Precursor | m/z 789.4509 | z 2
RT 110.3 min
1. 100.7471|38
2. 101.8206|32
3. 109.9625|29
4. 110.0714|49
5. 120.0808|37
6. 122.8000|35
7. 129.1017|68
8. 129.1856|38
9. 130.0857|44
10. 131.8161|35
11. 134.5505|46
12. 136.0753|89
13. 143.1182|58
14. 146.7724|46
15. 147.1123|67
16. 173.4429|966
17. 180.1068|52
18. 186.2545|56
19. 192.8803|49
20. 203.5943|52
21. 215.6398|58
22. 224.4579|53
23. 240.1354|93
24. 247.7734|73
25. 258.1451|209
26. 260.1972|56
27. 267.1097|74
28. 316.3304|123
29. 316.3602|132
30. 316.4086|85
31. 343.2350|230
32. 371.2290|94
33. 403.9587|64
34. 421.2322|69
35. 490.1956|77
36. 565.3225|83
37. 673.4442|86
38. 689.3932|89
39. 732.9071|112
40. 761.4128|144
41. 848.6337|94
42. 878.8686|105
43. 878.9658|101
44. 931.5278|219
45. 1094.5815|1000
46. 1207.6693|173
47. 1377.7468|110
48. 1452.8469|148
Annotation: 1094.58 = y9; 343.24 = a4; 931.53 = y8; 258.15 = b3; 1207.67 = y10; 732.91 = y13++; 371.23 = b4; 240.14 = b3-H2O; 136.08 = imm. Y; 689.39 = y12++; 673.44 = y6; 129.10 = y1-H2O; 147.11 = y1; 260.20 = y2; 130.09 = y1-NH3
Best candidate: ISGLIYEETRGVLK, 99%
Modifications: none; Theoretical neutral mass: 1576.8825 Da; Mass error: +3.0 ppm; Bond coverage: 9 of 13; Organism: Homo sapiens; Order not shown by the fragments: T9-V12

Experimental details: Material from Homo sapiens was analysed. No protease was used to prepare these peptides. MS instrument: Orbitrap Fusion.